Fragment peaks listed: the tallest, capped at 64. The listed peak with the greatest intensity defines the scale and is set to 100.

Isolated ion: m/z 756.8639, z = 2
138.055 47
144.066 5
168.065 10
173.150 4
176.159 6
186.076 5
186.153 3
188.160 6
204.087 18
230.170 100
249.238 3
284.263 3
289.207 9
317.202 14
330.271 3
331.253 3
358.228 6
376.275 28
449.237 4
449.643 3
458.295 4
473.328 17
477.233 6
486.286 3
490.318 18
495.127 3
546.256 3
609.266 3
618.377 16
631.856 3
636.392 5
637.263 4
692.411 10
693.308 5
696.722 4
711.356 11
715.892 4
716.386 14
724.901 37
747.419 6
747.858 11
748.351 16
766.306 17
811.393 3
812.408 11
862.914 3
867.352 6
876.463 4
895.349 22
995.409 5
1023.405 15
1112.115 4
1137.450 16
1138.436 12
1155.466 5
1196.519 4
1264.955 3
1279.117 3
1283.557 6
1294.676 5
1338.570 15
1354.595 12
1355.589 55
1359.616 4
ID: (+229.16)-SC(+57.02)C(+57.02)EEQNK(+229.16)
Confidence in the match: confident, 99%
Could also be: none close
Mods: a TMT 6/10/11-plex tag on the N-terminus, carbamidomethylation on C2, carbamidomethylation on C3 and a TMT 6/10/11-plex tag on K8 | Chemical formula: C54[13C]8H103N15[15N]2O22S2 | Calculated mass: 1511.7114 Da | Mass error: +1.2 ppm | Intensity explained: 46% | Bond coverage: 7 of 7 | Measured neutral mass: 1511.713 Da | Order not fixed by the main ion series: none
Peaks accounted for:
whole tag	230.170
a1	289.207
b1	317.202
y1	376.275
a2	449.237
b2	477.233
y2	490.318
a3	609.266
y3	618.377
b3	637.263
y4	747.419
precursor-18^2	747.858
precursor-17^2	748.351
b4	766.306
a5	867.352
y5	876.463
b5	895.349
a6	995.409
b6	1023.405
b7	1137.450
y7	1196.519

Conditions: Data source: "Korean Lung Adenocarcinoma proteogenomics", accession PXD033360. Sample from Homo sapiens. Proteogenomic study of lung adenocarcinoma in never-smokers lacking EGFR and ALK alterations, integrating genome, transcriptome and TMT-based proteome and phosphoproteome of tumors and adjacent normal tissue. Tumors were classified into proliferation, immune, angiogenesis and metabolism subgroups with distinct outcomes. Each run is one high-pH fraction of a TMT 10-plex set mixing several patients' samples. The proteins underwent trypsin digestion. Fragmentation: HCD; instrument: Q Exactive.